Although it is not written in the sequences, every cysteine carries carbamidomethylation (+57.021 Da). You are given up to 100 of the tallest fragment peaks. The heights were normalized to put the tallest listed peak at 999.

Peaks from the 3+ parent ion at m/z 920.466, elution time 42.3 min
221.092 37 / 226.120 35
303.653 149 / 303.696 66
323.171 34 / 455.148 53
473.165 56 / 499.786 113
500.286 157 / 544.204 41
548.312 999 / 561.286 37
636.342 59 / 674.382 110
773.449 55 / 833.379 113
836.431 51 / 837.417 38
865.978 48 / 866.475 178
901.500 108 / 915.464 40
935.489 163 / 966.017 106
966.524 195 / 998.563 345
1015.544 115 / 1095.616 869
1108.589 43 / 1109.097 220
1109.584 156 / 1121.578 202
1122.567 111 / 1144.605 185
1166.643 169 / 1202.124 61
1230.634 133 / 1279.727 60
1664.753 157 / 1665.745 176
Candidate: ADNGDAWVEAHGEKLAPPQVSAEVLR
Confidence: probable
Molecular formula: C120H187N35O40 | Calculated mass: 2758.3675 Da | Matched intensity: 64% | Bonds covered: 12 of 25
Ion assignments: 548.312 y10++, 1095.616 y10, 998.563 y9, 966.524 y18++ 13C, 1665.745 b16 13C, 1166.643 y11, 1664.753 b16, 1015.544 y19++, 499.786 y9++, 674.382 y6, 901.500 y8, 966.017 y18++, 1279.727 y12, 473.165 b5, 773.449 y7, 455.148 b5-H2O, 865.978 y16++, 1108.589 y20++, 544.204 b6, 226.120 internal PQ, 323.171 internal PPQ

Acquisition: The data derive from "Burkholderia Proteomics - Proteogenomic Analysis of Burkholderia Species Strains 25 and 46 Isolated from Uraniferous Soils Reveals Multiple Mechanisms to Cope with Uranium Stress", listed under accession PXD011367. Source species: Burkholderia sp. H5.7(2011). Conditions of this sample: strain: SRS-46; genome: SAMN08567954; material: cells; treatment: uranyl nitrate; dose: 1000 µM uranium; time: 1 day; medium: 4 M medium with 0.04% yeast extract. Digestion of the proteins employed trypsin. Tandem mass spectra were obtained on Q Exactive.